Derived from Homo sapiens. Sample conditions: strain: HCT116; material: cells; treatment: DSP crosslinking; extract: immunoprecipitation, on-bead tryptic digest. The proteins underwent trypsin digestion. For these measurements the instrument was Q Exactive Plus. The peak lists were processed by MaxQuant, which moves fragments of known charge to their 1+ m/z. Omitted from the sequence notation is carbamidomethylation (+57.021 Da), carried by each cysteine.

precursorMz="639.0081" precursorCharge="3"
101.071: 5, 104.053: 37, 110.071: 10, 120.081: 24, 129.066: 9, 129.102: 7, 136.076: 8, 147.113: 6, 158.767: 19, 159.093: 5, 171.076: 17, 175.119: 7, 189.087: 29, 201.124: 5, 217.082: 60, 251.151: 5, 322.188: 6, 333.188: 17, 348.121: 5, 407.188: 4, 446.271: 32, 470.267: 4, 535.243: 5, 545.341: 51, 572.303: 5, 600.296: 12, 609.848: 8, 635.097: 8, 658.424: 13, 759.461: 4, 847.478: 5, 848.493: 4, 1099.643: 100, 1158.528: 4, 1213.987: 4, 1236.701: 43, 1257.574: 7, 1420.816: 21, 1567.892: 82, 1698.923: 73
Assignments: Imm-M 104.053, Imm-H 110.071, Imm-F 120.081, y1 175.119, a2 189.087, b2 217.082, IH internal 251.151, AIH internal 322.188, y3 333.188, b3 348.121, y4 446.271, y5 545.341, y12-H2O(2+) 609.848, y6 658.424, y11 1099.643, b11 1158.528, y12 1236.701, b12 1257.574, y14 1420.816, y15 1567.892, y16 1698.923
Proposed peptide: TDMFAIHPTSGVIVLTGR
Chance of being right: 0.99
Next best: n/a
Modifications: none | Formula: C85H139N23O25S | Calculated monoisotopic mass: 1914.0033 Da | Precursor mass error: -0.4 ppm | Share of listed intensity explained: 82% | Cleavages seen: 11 of 17 | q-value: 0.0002 | Protein match: Protocadherin Fat 1 (FAT1, Q14517) | Position in protein: 192-209 | Species: Homo sapiens | Measured neutral mass: 1914.002 Da | Residues the ladder does not order: T1-D2, A5-I6, P8-G11, T16-G17